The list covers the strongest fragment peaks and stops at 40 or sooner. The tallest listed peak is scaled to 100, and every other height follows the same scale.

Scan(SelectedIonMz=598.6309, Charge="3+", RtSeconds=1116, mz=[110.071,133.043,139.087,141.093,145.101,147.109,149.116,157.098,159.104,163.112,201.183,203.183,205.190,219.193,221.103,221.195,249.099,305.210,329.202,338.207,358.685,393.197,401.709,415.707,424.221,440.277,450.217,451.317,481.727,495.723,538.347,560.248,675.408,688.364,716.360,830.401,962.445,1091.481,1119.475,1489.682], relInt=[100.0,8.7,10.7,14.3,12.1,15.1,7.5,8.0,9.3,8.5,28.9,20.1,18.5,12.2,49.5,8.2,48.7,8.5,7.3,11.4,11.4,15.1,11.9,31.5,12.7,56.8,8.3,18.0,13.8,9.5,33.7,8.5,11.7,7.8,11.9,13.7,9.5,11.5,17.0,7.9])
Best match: [iTRAQ8plex]-Q[Ammonia-loss]HYNC[Carbamidomethyl]EHSK[iTRAQ8plex] (likely)
Measured neutral mass: 1792.871 Da
Fragment assignments: y1 451.317 | y2 538.347 | y3 675.408 | y3^2 338.207 | b3 716.360 | b3^2 358.685 | b4 830.401 | b4^2 415.707 | b5^2 495.723 | b6 1119.475 | b6^2 560.248 | y3-H2O^2 329.202 | a3 688.364 | a6 1091.481 | imm. H 110.071 | imm. C(cam) 133.043 | intact tag 305.210

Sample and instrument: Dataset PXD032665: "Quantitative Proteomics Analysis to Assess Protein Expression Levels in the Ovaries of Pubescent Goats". The biological material was derived from Capra hircus. Sample conditions: strain: Anhui white goat; material: ovary; itraq mix: prepubertal and pubertal ovaries. Peptides were produced with trypsin as the protease. Acquisition instrument: Q Exactive HF.